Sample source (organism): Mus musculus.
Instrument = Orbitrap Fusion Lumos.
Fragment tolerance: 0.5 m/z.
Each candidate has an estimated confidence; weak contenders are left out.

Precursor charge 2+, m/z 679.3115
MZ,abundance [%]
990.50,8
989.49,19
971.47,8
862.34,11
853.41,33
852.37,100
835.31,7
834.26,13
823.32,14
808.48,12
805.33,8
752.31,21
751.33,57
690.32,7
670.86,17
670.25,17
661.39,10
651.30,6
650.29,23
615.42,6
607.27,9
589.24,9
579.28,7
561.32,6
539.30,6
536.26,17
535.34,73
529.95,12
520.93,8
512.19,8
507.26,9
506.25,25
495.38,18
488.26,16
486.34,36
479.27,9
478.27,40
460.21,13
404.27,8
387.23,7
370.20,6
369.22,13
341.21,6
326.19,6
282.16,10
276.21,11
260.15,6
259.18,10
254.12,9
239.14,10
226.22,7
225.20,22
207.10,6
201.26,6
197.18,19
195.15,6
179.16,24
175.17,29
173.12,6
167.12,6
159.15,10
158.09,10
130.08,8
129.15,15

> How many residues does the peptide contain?
It contains 12 residues.

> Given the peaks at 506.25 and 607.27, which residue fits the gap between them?
Peak-to-peak difference 101.02; matches threonine (T), residue mass 101.05.

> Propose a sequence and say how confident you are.
[Gln->pyro-Glu]-QGLSHTTDMQTR
ID confidence: secure, 98%

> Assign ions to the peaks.
* 175.17 = y(1) +R
* 276.21 = y(2) +T
* 404.27 = y(3) +Q
* 535.34 = y(4) +M
* 650.29 = y(5) +D
* 751.33 = y(6) +T
* 852.37 = y(7) +T
* 989.49 = y(8) +H
* 495.38 = y(8)²⁺
* 282.16 = b(3) +[Gln->pyro-Glu]-QGL
* 369.22 = b(4) +S
* 506.25 = b(5) +H
* 607.27 = b(6) +T
* 823.32 = b(8) +TD
* 158.09 = y(1)-NH3
* 259.18 = y(2)-NH3
* 387.23 = y(3)-NH3
* 971.47 = y(8)-H2O
* 486.34 = y(8)-H2O²⁺
* 488.26 = b(5)-H2O
* 589.24 = b(6)-H2O
* 690.32 = b(7)-H2O
* 805.33 = b(8)-H2O
* 254.12 = a(3)
* 341.21 = a(4)
* 478.27 = a(5)
* 579.28 = a(6)
* 670.25 = prec-H2O²⁺
* 507.26 = b(5)+i
* 536.26 = y(4)+i
* 651.30 = y(5)+i
* 752.31 = y(6)+i
* 853.41 = y(7)+i
* 990.50 = y(8)+i